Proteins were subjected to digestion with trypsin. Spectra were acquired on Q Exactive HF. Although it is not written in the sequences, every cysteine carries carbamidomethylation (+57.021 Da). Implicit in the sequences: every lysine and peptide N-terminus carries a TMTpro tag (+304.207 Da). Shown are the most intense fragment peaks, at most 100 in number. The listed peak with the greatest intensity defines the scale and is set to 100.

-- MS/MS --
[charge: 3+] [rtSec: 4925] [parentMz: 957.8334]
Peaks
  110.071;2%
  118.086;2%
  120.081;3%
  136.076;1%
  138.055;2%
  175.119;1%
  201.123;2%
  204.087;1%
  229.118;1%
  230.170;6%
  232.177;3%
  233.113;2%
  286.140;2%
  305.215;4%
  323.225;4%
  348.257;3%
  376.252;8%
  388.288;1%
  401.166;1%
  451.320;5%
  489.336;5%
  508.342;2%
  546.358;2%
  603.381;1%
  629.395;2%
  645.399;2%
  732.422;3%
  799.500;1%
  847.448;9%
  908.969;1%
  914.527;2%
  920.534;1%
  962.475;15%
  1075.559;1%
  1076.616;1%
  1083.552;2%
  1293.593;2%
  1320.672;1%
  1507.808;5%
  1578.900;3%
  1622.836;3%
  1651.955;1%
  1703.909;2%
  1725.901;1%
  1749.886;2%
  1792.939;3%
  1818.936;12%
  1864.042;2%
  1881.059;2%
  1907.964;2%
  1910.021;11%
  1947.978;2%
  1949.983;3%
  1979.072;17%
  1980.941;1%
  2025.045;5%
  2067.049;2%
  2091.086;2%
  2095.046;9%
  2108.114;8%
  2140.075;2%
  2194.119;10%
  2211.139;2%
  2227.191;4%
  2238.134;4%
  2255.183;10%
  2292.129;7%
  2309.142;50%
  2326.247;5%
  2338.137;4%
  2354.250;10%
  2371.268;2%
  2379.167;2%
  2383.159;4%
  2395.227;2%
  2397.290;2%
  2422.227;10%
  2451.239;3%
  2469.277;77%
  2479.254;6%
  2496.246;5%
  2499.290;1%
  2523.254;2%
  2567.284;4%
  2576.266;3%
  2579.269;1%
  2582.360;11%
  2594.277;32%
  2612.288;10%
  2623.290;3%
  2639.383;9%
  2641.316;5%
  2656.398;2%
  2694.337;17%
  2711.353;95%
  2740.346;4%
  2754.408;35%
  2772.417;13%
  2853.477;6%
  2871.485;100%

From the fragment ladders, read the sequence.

Precursor neutral mass is 2870.478 Da (m/z 957.8334, charge state 3+).

With water plus a proton (19.018) as the starting point, the y ladder from the C-terminus reads:
y1 118.086: +99.068 = V
y2 233.113: +115.027 = D
y ion 1293.593: +1060.480 = a gap, not read here
y ion 1725.901: +432.308 = K(+304.21)
y ion 1910.021: +184.120 = maybe A + L/I; order not shown
y ion 2025.045: +115.024 = D
y ion 2140.075: +115.030 = D
y ion 2383.159: +243.084 = maybe D + Q, or E + N, or G + W; order not shown
y ion 2496.246: +113.087 = L/I
Difference between MH+ and the last y ion: 375.24 = A with the terminal +304.21

We read the b series from the N-terminus, starting from a proton (1.007):
b1 376.252: +375.245 = A with the terminal +304.21
b2 489.336: +113.084 = L/I
b3 546.358: +57.022 = G
b4 603.381: +57.023 = G
b5 732.422: +129.041 = E
b6 847.448: +115.026 = D
b7 962.475: +115.027 = D
b8 1075.559: +113.084 = L/I
b10 1578.900: +503.341 = maybe A + K(+304.21); order not shown
b12 1864.042: +285.142 = maybe E + R, or V + W; order not shown
b13 1979.072: +115.030 = D
b14 2108.114: +129.042 = E
b15 2255.183: +147.069 = F
b16 2354.250: +99.067 = V
b17 2469.277: +115.027 = D
b18 2582.360: +113.083 = L/I
b19 2639.383: +57.023 = G
b20 2754.408: +115.025 = D
Going from the last b ion to the whole peptide (MH+ minus water): 99.07 = V

The complement of y 1725.901 lies 71.03 from b 1075.559: A

Reading, N- to C-terminus: ALGGEDDLAK{285.142}DEFVDLGDV (unresolved stretches are given as masses). L = Leu or Ile.

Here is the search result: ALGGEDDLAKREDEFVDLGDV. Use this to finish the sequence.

285.142 Da is RE, whose residues add up to 285.144.
Whole peptide: calculated 2870.479 Da, measured 2870.478.

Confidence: 0.99
Marked peaks:
prec	2871.485
b17	2469.277
b20	2754.408
b13	1979.072
b7	962.475
y14	1910.021
b18	2582.360
b16	2354.250
b15	2255.183
b19	2639.383
b6	847.448
b1	376.252
b14	2108.114
y15	2025.045
y20	2496.246
a16	2326.247
b2	489.336
intact tag	305.215
a15	2227.191
y19	2383.159
a1	348.257
b5	732.422
b10	1578.900
F immonium	120.081
b14-NH3	2091.086
int(DL-CO)	201.123
y16	2140.075
y2	233.113
b12	1864.042
y1	118.086
y11	1293.593
int(DLG)	286.140
b3	546.358
y12	1725.901
int(DLGD)	401.166
int(DL)	229.118
b4	603.381
b8	1075.559